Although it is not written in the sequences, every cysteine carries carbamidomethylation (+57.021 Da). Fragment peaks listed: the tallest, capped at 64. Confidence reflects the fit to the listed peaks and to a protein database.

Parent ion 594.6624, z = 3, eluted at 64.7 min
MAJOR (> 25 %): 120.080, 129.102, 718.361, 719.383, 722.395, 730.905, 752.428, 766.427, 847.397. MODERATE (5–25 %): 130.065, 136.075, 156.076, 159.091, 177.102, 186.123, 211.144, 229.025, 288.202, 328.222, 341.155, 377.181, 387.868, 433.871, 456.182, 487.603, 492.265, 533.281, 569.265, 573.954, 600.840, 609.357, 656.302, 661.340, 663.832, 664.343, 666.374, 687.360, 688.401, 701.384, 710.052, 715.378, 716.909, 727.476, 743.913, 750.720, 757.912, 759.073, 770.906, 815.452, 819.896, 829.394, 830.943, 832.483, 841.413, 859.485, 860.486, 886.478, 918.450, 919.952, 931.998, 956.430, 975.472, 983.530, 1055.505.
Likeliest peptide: KLTLSALVDGKSIN[+0.9840]AGGH [very likely]
PTMs: deamidation on N14
Chemical formula: C77H132N22O26
Backbone bonds with an ion: 10 of 17
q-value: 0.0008
From protein: Non-selective voltage-gated ion channel VDAC2 (VDAC2, P45880)
Location: 267-284
Organism: Homo sapiens
Observed mass: 1780.965 Da
Stretches of unproven order: K1-L2, T3-L4, S5-L7, G10-K11, A15-G17
Peak labels: 156.076 is y1; 341.155 is y4; 456.182 is y5; 569.265 is y6; 656.302 is y7; 663.832 is y14 2+; 727.476 is b7; 770.906 is y16 2+; 841.413 is y9; 956.430 is y10; 1055.505 is y11

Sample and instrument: organism=Homo sapiens. Sample conditions: material: frontal cortex; clinical group: Alzheimer's disease. For digestion, Lys-N was used. Instrument: Orbitrap Eclipse (fragmentation by HCD).